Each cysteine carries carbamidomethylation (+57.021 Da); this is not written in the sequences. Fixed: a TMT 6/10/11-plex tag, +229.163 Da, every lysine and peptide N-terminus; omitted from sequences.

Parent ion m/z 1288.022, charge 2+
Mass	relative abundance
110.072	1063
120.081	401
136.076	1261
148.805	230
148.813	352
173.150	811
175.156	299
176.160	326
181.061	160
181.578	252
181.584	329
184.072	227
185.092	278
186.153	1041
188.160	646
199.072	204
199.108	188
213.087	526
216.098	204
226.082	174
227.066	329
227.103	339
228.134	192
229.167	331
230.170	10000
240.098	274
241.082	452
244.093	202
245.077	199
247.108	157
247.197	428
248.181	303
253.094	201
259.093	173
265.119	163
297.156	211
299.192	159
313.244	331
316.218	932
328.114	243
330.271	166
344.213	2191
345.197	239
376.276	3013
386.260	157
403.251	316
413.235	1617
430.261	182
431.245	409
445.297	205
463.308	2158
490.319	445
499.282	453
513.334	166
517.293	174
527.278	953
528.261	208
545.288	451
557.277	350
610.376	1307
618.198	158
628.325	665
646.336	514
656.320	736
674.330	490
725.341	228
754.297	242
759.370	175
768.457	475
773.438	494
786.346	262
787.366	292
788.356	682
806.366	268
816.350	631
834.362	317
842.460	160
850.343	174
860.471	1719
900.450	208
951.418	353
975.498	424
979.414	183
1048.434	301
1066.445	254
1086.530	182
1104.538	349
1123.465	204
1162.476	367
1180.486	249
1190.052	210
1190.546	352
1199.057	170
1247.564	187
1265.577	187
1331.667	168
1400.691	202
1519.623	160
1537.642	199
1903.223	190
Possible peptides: {"NSNECY[Phospho]S[Phospho]GGIEDSYFSK": 0.75, "NS[Phospho]NECYS[Phospho]GGIEDSYFSK": 0.10, "other": 0.15}
Protein: Ubiquitin-like protein, putative (PF3D7_0922100, Q8I2T2); Taxon: Plasmodium falciparum; Measured neutral mass: 2574.029 Da
Assigned peaks (best match):
120.081,immonium F
136.076,immonium Y
216.098,internal-NE-CO
226.082,internal-NE-H2O
227.066,internal-ED-H2O
228.134,internal-GGI
230.170,cleaved tag
244.093,internal-NE
245.077,internal-ED
316.218,a1
344.213,b1
376.276,y1
403.251,a2
413.235,b2-H2O
431.245,b2
445.297,y2-H2O
463.308,y2
517.293,a3
527.278,b3-H2O
528.261,b3-NH3
545.288,b3
610.376,y3
646.336,a4
656.320,b4-H2O
674.330,b4
773.438,y4
806.366,a5
816.350,b5-H2O
834.362,b5
842.460,y5-H2O
860.471,y5
975.498,y6
1086.530,y7-H2O
1104.538,y7
1331.667,y10
1400.691,y11-H3PO4

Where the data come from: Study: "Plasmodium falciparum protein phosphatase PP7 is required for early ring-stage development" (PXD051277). This sample is of Plasmodium falciparum 3D7 origin. Experimental condition: strain: 3D7 DiCre PP7-HA:loxP; material: schizonts (saponin-lysed parasite pellet); medium: RPMI 1640 with Albumax II in human erythrocytes; extract: SMOAC phosphopeptide enrichment, basic reversed-phase fractionation; tmt channels: vehicle (DMSO) vs rapamycin-induced PP7 disruption, 5 each; fraction: fraction 4. Digestion was done with trypsin. For these measurements the instrument was Orbitrap Eclipse and fragmentation was done by HCD.